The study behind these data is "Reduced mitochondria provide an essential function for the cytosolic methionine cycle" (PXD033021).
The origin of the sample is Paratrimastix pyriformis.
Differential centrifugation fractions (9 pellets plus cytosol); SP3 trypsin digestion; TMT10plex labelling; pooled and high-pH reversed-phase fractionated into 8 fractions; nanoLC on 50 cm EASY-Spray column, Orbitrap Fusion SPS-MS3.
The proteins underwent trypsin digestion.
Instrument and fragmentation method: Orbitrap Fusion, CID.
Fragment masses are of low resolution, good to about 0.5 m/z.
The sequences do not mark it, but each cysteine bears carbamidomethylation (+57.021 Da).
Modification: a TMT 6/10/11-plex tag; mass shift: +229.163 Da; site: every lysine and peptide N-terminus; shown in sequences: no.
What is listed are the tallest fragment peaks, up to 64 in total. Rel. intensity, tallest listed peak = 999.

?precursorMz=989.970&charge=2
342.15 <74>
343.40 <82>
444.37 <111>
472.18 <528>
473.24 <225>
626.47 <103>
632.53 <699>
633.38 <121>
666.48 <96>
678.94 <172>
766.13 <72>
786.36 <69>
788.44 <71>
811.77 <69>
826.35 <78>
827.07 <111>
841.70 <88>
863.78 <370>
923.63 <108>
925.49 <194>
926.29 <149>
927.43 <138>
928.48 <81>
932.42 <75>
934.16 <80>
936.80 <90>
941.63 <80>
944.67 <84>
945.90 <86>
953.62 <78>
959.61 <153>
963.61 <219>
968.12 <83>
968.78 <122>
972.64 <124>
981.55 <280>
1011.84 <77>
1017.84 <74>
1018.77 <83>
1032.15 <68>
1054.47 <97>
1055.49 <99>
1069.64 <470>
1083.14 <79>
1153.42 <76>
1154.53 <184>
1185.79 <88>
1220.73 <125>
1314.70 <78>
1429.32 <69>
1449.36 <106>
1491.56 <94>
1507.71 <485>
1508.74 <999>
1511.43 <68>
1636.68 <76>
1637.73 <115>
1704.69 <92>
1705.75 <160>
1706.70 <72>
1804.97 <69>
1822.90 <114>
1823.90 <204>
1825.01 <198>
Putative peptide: LEPGTVVECVNCGCR
Assignment confidence: 99%
Not ruled out: none in contention
Modifications: only the fixed ones
Explained intensity: 22%
Backbone bonds with an ion: 6 of 14
Protein: G10 protein (PAPYR_7700, A0ABQ8UCG4)
Residues: 126-140
Order not fixed by the main ion series: P3-G4, T5-V6, V7-V10, N11-C14
Ions assigned:
472.18 → b2
1507.71 → y13
473.24 → b2 M+1
925.49 → b7 or y7
444.37 → a2
626.47 → b4
1054.47 → y8 or b8
666.48 → y5
343.40 → b1
826.35 → b6
1153.42 → y9
1636.68 → y14
1804.97 → b14